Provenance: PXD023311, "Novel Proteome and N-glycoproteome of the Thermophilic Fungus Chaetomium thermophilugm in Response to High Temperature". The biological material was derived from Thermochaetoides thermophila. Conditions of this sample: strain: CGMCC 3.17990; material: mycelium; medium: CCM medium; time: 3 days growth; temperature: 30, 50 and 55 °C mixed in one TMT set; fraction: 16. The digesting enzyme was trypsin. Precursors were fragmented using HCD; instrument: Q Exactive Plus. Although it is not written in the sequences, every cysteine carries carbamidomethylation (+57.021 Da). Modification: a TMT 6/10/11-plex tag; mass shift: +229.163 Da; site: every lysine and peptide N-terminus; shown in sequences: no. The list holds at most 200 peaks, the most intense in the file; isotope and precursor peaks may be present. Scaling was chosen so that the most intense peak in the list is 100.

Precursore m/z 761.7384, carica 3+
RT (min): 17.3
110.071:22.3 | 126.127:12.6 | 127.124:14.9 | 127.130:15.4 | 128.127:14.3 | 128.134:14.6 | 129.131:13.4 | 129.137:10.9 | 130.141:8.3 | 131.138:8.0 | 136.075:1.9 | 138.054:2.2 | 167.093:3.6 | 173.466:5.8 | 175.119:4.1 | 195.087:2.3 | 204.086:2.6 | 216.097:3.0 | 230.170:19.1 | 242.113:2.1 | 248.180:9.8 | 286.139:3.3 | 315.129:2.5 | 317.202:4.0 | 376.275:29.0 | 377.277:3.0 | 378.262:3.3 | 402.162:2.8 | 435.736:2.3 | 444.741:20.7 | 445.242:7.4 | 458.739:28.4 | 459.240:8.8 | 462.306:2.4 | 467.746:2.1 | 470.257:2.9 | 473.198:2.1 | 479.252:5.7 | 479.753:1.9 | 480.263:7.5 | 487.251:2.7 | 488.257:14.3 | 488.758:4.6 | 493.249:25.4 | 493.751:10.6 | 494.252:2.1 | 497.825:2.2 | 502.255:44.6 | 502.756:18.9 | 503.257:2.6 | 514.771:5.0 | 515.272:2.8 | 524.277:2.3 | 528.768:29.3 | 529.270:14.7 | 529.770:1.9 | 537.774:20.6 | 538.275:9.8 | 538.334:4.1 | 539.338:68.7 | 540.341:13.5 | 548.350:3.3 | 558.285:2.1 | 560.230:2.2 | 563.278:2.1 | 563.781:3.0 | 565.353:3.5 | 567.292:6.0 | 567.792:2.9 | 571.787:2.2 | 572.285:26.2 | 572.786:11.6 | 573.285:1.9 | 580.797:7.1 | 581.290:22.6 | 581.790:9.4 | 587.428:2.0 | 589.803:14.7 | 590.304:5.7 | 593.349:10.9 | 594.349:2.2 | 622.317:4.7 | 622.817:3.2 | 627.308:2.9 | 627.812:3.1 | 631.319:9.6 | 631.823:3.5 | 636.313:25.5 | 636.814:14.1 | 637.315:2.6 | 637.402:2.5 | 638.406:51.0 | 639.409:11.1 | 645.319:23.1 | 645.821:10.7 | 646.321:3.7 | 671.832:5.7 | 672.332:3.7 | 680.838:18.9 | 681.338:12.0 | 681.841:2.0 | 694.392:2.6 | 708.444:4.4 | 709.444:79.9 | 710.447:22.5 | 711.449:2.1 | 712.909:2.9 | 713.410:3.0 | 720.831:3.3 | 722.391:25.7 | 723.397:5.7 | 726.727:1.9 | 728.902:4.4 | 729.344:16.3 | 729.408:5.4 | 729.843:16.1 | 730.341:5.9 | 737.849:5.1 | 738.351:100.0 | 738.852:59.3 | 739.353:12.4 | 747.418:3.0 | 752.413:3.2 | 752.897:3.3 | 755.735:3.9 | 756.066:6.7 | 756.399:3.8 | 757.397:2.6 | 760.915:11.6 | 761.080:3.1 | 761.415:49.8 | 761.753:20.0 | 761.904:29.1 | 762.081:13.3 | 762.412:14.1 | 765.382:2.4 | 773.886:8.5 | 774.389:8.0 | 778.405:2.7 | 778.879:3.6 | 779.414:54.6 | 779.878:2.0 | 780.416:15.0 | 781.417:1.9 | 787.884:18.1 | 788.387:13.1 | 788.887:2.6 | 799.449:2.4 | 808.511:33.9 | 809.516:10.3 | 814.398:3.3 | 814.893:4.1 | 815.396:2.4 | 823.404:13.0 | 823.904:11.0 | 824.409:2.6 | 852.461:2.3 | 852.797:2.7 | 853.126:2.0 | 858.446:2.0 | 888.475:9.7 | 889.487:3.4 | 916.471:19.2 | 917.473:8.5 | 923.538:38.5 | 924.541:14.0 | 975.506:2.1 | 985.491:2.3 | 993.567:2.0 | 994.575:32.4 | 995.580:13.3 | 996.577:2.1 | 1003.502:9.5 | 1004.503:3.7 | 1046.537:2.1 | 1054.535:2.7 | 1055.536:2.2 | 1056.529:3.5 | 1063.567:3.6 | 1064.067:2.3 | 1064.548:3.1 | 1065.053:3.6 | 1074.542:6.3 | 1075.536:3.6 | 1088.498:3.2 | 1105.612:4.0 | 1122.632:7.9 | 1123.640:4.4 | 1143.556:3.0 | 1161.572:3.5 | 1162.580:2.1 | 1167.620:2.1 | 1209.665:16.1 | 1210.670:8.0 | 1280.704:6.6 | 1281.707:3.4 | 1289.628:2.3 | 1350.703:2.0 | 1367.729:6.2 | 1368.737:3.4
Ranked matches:
  SYIEGHSASQADVAVYK (secure, 99%)
Modified residues: only the fixed ones; Chemical formula: C96[13C]8H161N23[15N]2O32; Calculated monoisotopic mass: 2282.1949 Da; Precursor error: -0.7 ppm; Explained intensity: 78%; Bonds covered: 16 of 16; Taxon: Chaetomium thermophilum; Stretches of unproven order: none
Peak identities: 376.275 = y1, 539.338 = y2, 638.406 = y3, 709.444 = y4, 808.511 = y5, 923.538 = y6, 994.575 = y7, 1122.632 = y8, 1209.665 = y9, 1280.704 = y10, 1367.729 = y11, 752.897 = y12^2, 317.202 = b1, 480.263 = b2, 593.349 = b3, 722.391 = b4, 779.414 = b5, 916.471 = b6, 458.739 = b6^2, 1003.502 = b7, 502.255 = b7^2, 1074.542 = b8, 537.774 = b8^2, 1161.572 = b9, 581.290 = b9^2, 1289.628 = b10, 645.319 = b10^2, 680.838 = b11^2, 738.351 = b12^2, 787.884 = b13^2, 823.404 = b14^2, 1105.612 = y8-NH3, 1350.703 = y11-NH3, 985.491 = b7-H2O, 493.249 = b7-H2O^2, 1056.529 = b8-H2O, 528.768 = b8-H2O^2, 1143.556 = b9-H2O, 572.285 = b9-H2O^2, 636.313 = b10-H2O^2, 671.832 = b11-H2O^2, 729.344 = b12-H2O^2, 778.879 = b13-H2O^2, 814.398 = b14-H2O^2, 814.893 = b14-NH3^2, 565.353 = a3, 694.392 = a4, 888.475 = a6, 975.506 = a7, 755.735 = prec-H2O^3, 756.066 = prec-NH3^3, 167.093 = int GH-CO, 195.087 = int GH, 216.097 = int SQ, 286.139 = int ADV, 315.129 = int QAD, 402.162 = int SQAD, 110.071 = imm(H), 136.075 = imm(Y), 230.170 = tag ion, 126.127 = tag reporter, 127.124 = tag reporter, 127.130 = tag reporter, 128.127 = tag reporter, 128.134 = tag reporter, 129.131 = tag reporter, 129.137 = tag reporter, 130.141 = tag reporter, 131.138 = tag reporter, 377.277 = y1 iso1, 459.240 = b6^2 iso1, 493.751 = b7-H2O^2 iso1, 494.252 = b7-H2O^2 iso2, 502.756 = b7^2 iso1, 503.257 = b7^2 iso2, 529.270 = b8-H2O^2 iso1, 529.770 = b8-H2O^2 iso2, 538.275 = b8^2 iso1, 540.341 = y2 iso1, 572.786 = b9-H2O^2 iso1, 573.285 = b9-H2O^2 iso2, 581.790 = b9^2 iso1, 594.349 = b3 iso1, 636.814 = b10-H2O^2 iso1, 637.315 = b10-H2O^2 iso2, 639.409 = y3 iso1, 645.821 = b10^2 iso1, 646.321 = b10^2 iso2, 672.332 = b11-H2O^2 iso1, 681.338 = b11^2 iso1, 681.841 = b11^2 iso2, 710.447 = y4 iso1, 711.449 = y4 iso2, 723.397 = b4 iso1, 729.843 = b12-H2O^2 iso1, 730.341 = b12-H2O^2 iso2, 738.852 = b12^2 iso1, 739.353 = b12^2 iso2, 756.399 = prec-NH3^3 iso1, 780.416 = b5 iso1, 781.417 = b5 iso2, 788.387 = b13^2 iso1, 788.887 = b13^2 iso2, 809.516 = y5 iso1, 815.396 = b14-NH3^2 iso1, 823.904 = b14^2 iso1, 824.409 = b14^2 iso2, 917.473 = b6 iso1, 924.541 = y6 iso1, 995.580 = y7 iso1, 996.577 = y7 iso2, 1004.503 = b7 iso1, 1075.536 = b8 iso1, 1123.640 = y8 iso1, 1162.580 = b9 iso1, 1210.670 = y9 iso1, 1281.707 = y10 iso1, 1368.737 = y11 iso1